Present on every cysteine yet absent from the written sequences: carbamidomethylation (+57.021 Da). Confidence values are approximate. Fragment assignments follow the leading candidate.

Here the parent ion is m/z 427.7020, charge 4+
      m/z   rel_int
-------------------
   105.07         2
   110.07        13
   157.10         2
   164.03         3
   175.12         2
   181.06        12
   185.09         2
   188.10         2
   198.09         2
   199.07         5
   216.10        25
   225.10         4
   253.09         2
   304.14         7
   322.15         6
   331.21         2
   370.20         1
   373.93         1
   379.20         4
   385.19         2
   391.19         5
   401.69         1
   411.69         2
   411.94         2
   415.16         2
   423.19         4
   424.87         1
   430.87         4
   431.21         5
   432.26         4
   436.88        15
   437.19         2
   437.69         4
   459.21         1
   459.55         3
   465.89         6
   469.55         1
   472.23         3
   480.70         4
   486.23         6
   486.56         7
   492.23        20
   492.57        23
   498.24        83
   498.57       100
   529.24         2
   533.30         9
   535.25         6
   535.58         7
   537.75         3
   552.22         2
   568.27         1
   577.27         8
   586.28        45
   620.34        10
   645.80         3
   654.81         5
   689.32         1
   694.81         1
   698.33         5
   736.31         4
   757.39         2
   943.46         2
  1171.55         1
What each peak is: 175.12 y1+, 331.21 y3+, 432.26 y4+, 533.30 y5+, 620.34 y6+, 757.39 y7+, 379.20 y7++, 943.46 y9+, 472.23 y9++, 537.75 y10++, 1171.55 y11+, 586.28 y11++, 391.19 y11+++, 654.81 y12++, 436.88 y12+++, 698.33 y13++, 465.89 y13+++, 498.24 y14+++, 373.93 y14++++, 216.10 b2+, 370.20 y7-H2O++, 529.24 y10-NH3++, 577.27 y11-H2O++, 645.80 y12-H2O++, 689.32 y13-H2O++, 198.09 b2-H2O+, 199.07 b2-NH3+, 188.10 a2+, 157.10 GV internal, 185.09 PS internal, 225.10 SH internal, 253.09 DH internal, 304.14 PSH-H2O internal, 322.15 PSH internal, 415.16 PMAD internal, 552.22 PMADH internal, 110.07 immonium H, 498.57 y14+++ isotope
Suggested sequence: SQPSHPMADHSTTGVR
Conf.: confident, 99%
Other possibilities: none found
Monoisotopic mass: 1706.7795 Da

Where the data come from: Experimental condition: run type: standard. Frag. method: HCD. These are synthetic peptides, not a digest.